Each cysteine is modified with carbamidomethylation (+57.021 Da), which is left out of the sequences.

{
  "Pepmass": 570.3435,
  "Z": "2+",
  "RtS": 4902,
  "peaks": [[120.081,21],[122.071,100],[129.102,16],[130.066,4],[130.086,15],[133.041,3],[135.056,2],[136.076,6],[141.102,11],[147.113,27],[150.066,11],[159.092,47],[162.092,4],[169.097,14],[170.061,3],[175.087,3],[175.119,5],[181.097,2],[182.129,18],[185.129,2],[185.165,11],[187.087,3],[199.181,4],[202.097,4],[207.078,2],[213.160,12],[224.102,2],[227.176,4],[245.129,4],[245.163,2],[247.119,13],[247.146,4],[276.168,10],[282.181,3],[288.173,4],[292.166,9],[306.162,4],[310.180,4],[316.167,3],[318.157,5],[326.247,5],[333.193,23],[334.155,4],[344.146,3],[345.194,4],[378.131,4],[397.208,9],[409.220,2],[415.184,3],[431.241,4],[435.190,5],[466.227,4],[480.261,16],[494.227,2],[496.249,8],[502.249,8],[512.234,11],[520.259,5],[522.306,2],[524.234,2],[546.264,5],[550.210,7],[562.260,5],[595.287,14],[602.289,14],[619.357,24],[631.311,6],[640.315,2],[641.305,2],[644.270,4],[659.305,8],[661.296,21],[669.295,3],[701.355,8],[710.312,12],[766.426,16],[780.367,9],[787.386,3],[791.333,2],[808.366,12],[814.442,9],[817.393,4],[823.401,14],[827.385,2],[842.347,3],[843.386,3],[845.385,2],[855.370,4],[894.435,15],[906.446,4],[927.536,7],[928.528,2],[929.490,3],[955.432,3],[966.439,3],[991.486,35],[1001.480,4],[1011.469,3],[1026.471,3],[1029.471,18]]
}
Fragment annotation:
602.289 → y5
213.160 → b2
185.165 → a2
276.168 → y2
814.442 → y7
701.355 → y6
927.536 → y8
175.119 → y1
326.247 → b3
Top hit: LVIIVPNDTR
Probability correct: 90%
Molecular formula: C51H90N14O15
Calculated monoisotopic mass: 1138.6710 Da
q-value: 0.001

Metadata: This sample is of Bombyx mori origin. Conditions of this sample: material: whole animal; time: egg, freshly laid (white); stage: egg. The proteins were cleaved with trypsin. Instrument and fragmentation method: Orbitrap Exploris 480, HCD.